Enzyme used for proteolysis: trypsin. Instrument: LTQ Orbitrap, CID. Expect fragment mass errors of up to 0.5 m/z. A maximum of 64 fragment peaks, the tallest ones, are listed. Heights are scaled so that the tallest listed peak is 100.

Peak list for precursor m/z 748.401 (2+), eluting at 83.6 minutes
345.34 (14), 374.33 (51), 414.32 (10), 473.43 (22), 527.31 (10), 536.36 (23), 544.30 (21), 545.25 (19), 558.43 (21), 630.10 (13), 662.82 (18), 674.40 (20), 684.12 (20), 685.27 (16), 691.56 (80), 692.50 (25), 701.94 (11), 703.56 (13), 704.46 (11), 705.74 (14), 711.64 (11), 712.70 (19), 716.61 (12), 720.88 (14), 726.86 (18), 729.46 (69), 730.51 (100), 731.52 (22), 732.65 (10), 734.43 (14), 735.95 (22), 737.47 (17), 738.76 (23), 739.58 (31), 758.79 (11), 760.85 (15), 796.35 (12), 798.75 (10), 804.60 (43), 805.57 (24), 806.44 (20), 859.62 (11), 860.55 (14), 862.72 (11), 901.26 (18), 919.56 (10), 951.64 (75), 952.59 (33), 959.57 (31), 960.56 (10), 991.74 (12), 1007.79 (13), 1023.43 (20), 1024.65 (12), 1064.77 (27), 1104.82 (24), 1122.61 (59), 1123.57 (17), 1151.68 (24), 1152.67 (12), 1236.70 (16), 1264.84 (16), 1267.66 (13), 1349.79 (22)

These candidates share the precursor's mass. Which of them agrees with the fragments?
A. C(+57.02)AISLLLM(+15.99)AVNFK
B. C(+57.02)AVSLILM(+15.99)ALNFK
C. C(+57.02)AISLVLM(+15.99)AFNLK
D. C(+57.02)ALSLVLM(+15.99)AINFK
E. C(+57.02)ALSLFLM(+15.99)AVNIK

E.

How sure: almost certain
Marked peaks: [(691.56, "y6"), (951.64, "y8"), (1122.61, "b10"), (374.33, "y3"), (804.60, "y7"), (739.58, "precursor-H2O^2+"), (1064.77, "y9"), (1151.68, "y10"), (1349.79, "b12"), (473.43, "y4"), (544.30, "y5"), (674.40, "b6-H2O"), (1123.57, "b10 13C"), (1236.70, "b11"), (1264.84, "y11"), (345.34, "b3"), (1152.67, "y10 13C"), (414.32, "b4-H2O"), (527.31, "b5-H2O")]